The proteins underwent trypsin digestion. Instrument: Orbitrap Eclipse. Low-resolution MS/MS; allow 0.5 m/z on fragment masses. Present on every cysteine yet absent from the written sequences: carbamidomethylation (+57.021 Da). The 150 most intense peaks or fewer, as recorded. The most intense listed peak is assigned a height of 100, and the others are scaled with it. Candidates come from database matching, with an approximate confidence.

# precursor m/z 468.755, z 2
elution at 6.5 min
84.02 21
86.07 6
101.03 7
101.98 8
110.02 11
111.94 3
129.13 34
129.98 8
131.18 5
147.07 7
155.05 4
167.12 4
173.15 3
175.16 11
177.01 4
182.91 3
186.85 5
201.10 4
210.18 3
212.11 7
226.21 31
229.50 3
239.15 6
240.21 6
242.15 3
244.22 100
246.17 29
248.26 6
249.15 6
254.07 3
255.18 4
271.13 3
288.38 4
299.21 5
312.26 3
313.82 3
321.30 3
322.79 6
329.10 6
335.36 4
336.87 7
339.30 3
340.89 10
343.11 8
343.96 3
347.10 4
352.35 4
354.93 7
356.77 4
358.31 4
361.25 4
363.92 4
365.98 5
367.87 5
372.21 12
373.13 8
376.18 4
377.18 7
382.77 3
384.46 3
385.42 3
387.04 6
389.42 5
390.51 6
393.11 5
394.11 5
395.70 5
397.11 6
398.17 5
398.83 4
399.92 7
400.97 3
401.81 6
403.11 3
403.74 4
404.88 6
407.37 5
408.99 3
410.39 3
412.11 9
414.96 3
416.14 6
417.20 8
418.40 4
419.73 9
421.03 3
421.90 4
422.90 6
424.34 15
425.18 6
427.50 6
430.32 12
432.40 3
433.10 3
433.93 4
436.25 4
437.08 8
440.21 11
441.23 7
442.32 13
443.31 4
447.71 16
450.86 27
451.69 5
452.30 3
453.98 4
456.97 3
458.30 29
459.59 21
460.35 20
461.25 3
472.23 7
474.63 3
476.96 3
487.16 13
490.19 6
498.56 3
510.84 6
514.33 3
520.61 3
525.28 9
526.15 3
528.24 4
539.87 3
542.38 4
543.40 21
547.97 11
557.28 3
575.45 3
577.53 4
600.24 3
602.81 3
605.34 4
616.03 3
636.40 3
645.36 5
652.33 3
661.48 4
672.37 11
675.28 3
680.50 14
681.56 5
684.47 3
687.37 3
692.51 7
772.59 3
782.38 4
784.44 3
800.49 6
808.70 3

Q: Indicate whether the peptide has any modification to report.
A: No reportable modification.

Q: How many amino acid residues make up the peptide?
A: The peptide is 8 residues long.

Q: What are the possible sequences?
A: QQHLSPAR, 0.99

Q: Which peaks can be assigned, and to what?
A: 246.17: y2; 543.40: y5; 680.50: y6; 430.32: y4; 110.02: H immonium; 175.16: y1; 340.89: y6 2+; 377.18: b3-NH3; 239.15: b2-H2O; 681.56: y6 isotope; 376.18: b3-H2O

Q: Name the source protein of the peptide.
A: Uncharacterized protein (TGME49_239400, A0A125YXW8), residues 527 to 534.

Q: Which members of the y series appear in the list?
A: y1, y2, y4, y5 and y6.

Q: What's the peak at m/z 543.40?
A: For m/z 543.40, the assignment is y5: the last 5 residues (LSPAR), charge 1+.

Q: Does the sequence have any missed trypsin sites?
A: None present.